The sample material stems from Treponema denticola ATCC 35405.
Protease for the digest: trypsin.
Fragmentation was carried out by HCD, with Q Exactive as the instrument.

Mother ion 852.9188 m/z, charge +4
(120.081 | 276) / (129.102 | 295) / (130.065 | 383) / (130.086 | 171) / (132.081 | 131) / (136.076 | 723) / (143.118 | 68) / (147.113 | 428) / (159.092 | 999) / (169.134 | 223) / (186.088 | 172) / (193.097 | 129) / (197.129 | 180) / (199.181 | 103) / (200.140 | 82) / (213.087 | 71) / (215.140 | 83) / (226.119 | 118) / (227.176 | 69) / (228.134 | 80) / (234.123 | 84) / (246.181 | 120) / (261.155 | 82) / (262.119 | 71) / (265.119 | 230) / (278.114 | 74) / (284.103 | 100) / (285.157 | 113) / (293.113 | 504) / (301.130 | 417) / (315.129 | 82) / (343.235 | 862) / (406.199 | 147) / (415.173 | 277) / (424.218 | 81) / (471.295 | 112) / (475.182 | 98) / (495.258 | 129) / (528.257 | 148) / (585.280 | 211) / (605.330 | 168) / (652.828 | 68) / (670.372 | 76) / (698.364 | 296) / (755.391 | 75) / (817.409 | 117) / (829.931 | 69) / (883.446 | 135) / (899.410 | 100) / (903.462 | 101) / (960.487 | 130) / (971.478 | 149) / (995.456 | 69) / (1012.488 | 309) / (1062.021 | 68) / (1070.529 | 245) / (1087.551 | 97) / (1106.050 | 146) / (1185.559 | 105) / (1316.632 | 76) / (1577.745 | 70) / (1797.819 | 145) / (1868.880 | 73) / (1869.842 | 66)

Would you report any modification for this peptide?
No, nothing to report.

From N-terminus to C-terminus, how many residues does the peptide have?
Number of residues: 29.

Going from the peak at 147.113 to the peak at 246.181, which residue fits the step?
The distance between the peaks is 99.068, which fits the residue mass of valine (V), 99.068.

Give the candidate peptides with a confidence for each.
YHNIGIGQEWAGYNFNDNTIRKPDFDPVK, probability 0.99

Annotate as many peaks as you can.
{"147.113": "y1+", "246.181": "y2+", "343.235": "y3+", "605.330": "y5+", "817.409": "y7+", "829.931": "y14++", "903.462": "y15++", "960.487": "y16++", "1070.529": "y18++", "1106.050": "y19++", "301.130": "b2+", "415.173": "b3+", "528.257": "b4+", "585.280": "b5+", "698.364": "b6+", "755.391": "b7+", "883.446": "b8+", "1012.488": "b9+", "129.102": "y1-H2O+", "130.086": "y1-NH3+", "1062.021": "y18-NH3++", "995.456": "b9-NH3+", "670.372": "a6+", "169.134": "PV-CO internal", "186.088": "GQ internal", "197.129": "PV internal", "200.140": "NI-CO internal", "213.087": "PD internal", "215.140": "TI internal", "228.134": "NI internal", "234.123": "NF-CO internal", "262.119": "NF internal", "278.114": "YN internal", "285.157": "NIG internal", "315.129": "GQE internal", "475.182": "PDFD internal", "120.081": "imm. F", "136.076": "imm. Y", "159.092": "imm. W"}

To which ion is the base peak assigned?
That's imm. W at m/z 159.092, in other words the immonium ion of tryptophan.

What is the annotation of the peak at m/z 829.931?
Assignment for m/z 829.931: y14++, i.e. the last 14 residues (NDNTIRKPDFDPVK), charge 2+.

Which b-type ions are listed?
b2, b3, b4, b5, b6, b7, b8 and b9.